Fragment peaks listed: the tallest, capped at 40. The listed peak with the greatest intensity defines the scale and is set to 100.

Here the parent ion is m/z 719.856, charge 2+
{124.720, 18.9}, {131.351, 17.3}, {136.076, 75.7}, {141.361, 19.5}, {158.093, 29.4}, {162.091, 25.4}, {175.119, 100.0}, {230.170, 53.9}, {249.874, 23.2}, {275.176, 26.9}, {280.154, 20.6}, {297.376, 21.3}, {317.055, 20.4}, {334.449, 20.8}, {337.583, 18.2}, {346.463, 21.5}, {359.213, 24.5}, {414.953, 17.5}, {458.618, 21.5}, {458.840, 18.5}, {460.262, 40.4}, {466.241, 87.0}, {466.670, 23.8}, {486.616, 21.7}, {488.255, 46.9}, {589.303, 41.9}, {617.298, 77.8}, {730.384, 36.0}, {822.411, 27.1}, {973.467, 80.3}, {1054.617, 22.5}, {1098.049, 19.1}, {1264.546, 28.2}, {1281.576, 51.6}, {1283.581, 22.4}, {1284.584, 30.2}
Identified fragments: 175.119 y(1), 466.241 y(3), 973.467 b(6), 617.298 b(3), 136.076 imm. Y, 230.170 tag ion, 488.255 b(2), 589.303 a(3), 460.262 a(2), 730.384 b(4), 158.093 y(1)-NH3, 822.411 y(6), 359.213 b(1)
Suggested sequence: [TMT6plex]-EEELQDYQR
Confidence in the match: 99%
Mods: a TMT 6/10/11-plex tag on the N-terminus; Chemical formula: C58[13C]4H96N15[15N]O23; Bonds covered: 6 of 8; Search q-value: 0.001; Protein match: Cingulin-like protein 1 (Cgnl1, Q6AW69); Measured neutral mass: 1437.697 Da; Order not shown by the fragments: Q5-D6, Y7-Q8

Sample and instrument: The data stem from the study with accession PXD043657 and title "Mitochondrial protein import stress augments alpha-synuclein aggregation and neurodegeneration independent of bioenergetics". The sample comes from Mus musculus. Conditions of this sample: material: spinal cord, Triton X-100 insoluble fraction; extract: 0.5% Triton X-100 insoluble fraction. Protease: trypsin. Acquisition instrument: Orbitrap Fusion Lumos.